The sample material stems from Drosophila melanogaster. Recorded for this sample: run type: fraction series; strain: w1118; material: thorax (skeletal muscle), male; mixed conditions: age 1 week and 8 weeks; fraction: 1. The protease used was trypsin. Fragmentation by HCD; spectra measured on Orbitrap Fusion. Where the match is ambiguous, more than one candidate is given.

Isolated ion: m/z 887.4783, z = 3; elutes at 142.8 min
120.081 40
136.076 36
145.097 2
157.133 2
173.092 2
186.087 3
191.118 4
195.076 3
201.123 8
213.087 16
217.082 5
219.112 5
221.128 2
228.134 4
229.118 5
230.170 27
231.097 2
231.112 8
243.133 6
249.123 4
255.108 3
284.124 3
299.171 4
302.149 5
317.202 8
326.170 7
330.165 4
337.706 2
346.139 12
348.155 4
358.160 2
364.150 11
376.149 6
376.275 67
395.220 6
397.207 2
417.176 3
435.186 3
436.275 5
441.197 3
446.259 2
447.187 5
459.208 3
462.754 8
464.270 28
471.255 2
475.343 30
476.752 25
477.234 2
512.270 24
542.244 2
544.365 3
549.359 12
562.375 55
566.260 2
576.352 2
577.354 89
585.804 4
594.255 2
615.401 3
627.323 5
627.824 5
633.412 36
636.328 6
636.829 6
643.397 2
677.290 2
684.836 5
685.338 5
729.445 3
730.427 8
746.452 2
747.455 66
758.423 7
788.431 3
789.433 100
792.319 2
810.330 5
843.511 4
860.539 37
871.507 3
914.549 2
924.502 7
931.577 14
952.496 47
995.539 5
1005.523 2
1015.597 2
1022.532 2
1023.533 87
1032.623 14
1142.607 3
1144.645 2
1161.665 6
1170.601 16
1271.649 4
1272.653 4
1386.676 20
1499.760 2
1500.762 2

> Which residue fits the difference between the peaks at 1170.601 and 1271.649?
The gap comes to 101.048. The residue that fits is threonine (T), residue mass 101.048.

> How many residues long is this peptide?
It has 20 residues.

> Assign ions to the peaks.
376.275 y1
475.343 y2
562.375 y3
633.412 y4
747.455 y5
860.539 y6
931.577 y7
1032.623 y8
1161.665 y9
317.202 b1
464.270 b2
577.354 b3
789.433 b5
952.496 b6
1023.533 b7
1170.601 b8
1271.649 b9
1386.676 b10
1499.760 b11
544.365 y3-H2O
615.401 y4-H2O
729.445 y5-H2O
730.427 y5-NH3
843.511 y6-NH3
914.549 y7-NH3
1015.597 y8-NH3
1144.645 y9-NH3
446.259 b2-H2O
1005.523 b7-H2O
436.275 a2
549.359 a3
924.502 a6
995.539 a7
1142.607 a8
145.097 int TA-CO
173.092 int TA
186.087 int NA
191.118 int AF-CO
201.123 int DL-CO
213.087 int PD
217.082 int TD
219.112 int AF
221.128 int FT-CO
228.134 int IN
229.118 int DL
231.097 int ET
231.112 int FT-H2O
243.133 int LE
249.123 int FT
299.171 int AIN
326.170 int LPD
330.165 int TDL
346.139 int FTD-H2O
358.160 int DLE
364.150 int FTD
376.149 int PDY
435.186 int AFTD
447.187 int PDYA
459.208 int TDLE
477.234 int FTDL
594.255 int PDYAF
120.081 imm F
136.076 imm Y
230.170 tag ion
1272.653 b9 isotope
1500.762 b11 isotope

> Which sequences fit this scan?
1. (+229.16)-SFLPDYAFTDLETAINASVK(+229.16), probability 99%

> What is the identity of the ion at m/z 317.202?
The peak at m/z 317.202 is the ion b1, which here means the first residue (S), charge 1+.

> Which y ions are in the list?
y1, y2, y3, y4, y5, y6, y7, y8 and y9.

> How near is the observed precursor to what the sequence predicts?
Against the calculated m/z of 887.4790, the error is -0.8 ppm.